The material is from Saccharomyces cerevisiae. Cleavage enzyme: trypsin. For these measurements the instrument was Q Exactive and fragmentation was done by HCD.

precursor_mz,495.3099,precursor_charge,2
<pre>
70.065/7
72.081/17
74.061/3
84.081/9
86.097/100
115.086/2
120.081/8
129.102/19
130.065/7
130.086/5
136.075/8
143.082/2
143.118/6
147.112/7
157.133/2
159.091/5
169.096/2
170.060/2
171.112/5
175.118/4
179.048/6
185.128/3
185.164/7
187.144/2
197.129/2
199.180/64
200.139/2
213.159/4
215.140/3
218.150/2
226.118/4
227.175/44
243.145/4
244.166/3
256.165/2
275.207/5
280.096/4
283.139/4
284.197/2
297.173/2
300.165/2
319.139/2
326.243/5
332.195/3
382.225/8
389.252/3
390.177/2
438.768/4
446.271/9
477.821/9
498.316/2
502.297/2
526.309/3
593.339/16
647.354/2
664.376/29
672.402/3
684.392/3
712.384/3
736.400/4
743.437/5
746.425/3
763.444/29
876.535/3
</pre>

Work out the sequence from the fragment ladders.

Since the precursor at m/z 495.3099 has charge 2+, its neutral mass is 988.605 Da.

y series read C-terminus first; origin at water plus a proton (19.018):
y1 147.112: +128.094 = K
y2 275.207: +128.095 = K
y3 389.252: +114.045 = N
y4 446.271: +57.019 = G
y5 593.339: +147.068 = F
y6 664.376: +71.037 = A
y7 763.444: +99.068 = V
y8 876.535: +113.091 = L/I
MH+ exceeds the last y ion by 113.08, corresponding to L/I

The b ions, taken from the N-terminus, build up from a proton (1.007):
b2 227.175: +226.168 = tentatively L/I + L/I
b3 326.243: +99.068 = V

Peptide: LLVAFGNKK | calculated mass: 988.607 Da. Telling L from I takes more than these masses.

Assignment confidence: very strong, 99%
Annotation: 147.112: y1, 275.207: y2, 389.252: y3, 446.271: y4, 593.339: y5, 297.173: y5²⁺, 664.376: y6, 763.444: y7, 382.225: y7²⁺, 876.535: y8, 438.768: y8²⁺, 227.175: b2, 326.243: b3, 129.102: y1-H2O, 130.086: y1-NH3, 647.354: y6-NH3, 746.425: y7-NH3, 199.180: a2, 143.118: internal VA-CO, 171.112: internal VA, 185.164: internal LV-CO, 213.159: internal LV, 243.145: internal NK, 284.197: internal LVA, 300.165: internal GNK, 319.139: internal FGN, 390.177: internal AFGN, 72.081: immonium V, 84.081: immonium K-NH3, 86.097: immonium L/I, 120.081: immonium F